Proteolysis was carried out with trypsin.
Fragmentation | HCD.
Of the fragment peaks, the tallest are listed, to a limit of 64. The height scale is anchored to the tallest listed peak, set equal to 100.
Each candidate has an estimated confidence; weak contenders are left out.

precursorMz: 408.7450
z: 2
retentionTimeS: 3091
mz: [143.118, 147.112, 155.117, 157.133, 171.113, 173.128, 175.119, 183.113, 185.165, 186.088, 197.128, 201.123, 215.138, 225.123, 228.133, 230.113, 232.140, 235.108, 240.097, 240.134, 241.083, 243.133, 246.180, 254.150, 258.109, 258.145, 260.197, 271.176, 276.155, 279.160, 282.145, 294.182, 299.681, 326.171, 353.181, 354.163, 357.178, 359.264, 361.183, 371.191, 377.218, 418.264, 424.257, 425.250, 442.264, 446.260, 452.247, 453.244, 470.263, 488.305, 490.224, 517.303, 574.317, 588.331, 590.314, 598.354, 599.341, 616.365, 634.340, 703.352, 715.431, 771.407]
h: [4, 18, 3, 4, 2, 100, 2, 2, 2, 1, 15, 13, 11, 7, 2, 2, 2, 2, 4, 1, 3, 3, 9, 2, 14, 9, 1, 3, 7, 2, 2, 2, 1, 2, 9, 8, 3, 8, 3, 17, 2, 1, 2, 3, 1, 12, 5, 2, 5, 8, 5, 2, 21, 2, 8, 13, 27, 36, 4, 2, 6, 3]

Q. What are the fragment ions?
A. y1 +K 147.112, y2 +V 246.180, y3 +L 359.264, y4 +E 488.305, y5 +Q 616.365, y6 +V 715.431, b2 +TV 201.123, y5-H2O 598.354, y5-NH3 599.341, y5-H2O²⁺ 299.681, b2-H2O 183.113, a2 173.128, int EL-CO 215.138, int EL-H2O 225.123, int VQ 228.133, int QE-CO 230.113, int QE-H2O 240.097, int EL 243.133, int QE 258.109, int QEL-H2O 353.181, int VQE 357.178, int QEL 371.191, int VQEL 470.263

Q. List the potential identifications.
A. TVQELVK
Estimated confidence: confident, 99%
Competing matches: n/a